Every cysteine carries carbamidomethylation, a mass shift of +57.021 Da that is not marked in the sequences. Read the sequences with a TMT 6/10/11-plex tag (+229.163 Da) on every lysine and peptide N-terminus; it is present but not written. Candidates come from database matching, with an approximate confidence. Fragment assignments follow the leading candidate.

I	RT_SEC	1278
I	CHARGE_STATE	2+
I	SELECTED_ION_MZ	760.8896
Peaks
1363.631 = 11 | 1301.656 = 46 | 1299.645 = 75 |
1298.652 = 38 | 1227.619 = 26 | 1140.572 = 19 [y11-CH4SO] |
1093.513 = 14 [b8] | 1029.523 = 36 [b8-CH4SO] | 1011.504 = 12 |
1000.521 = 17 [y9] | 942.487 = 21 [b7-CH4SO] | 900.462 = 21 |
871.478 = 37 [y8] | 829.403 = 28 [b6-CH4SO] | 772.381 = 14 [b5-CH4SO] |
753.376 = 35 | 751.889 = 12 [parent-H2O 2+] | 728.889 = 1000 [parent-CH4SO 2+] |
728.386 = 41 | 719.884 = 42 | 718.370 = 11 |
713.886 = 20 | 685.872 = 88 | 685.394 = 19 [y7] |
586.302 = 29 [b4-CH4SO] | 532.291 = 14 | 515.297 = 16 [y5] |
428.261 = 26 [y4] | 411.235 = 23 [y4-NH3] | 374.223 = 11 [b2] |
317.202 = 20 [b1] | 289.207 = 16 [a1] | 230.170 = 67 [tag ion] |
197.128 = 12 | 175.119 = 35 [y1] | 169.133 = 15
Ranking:
1. SGM[+15.9949]EWGLSPVGR - 0.90
Modifications: oxidation on M3 | Molecular formula: C63[13C]4H106N17[15N]O20S | Calculated monoisotopic mass: 1519.7656 Da | Order not fixed by the main ion series: G6-L7, P9-G11

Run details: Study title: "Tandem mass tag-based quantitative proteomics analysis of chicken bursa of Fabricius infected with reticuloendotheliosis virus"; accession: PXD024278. Species of origin: Gallus gallus. Bursa ground in liquid nitrogen, TCA/acetone precipitation, SDS lysis, trypsin digestion, TMT labelling and pooling, high-pH reversed-phase fractionation into 6 fractions; nanoLC (EASY-nLC 1000) Q Exactive Plus DDA. Recorded for this sample: strain: specific-pathogen-free chicken; material: bursa of Fabricius; fraction: 5. The protein sample was treated with trypsin for digestion. Acquired on Q Exactive Plus with HCD.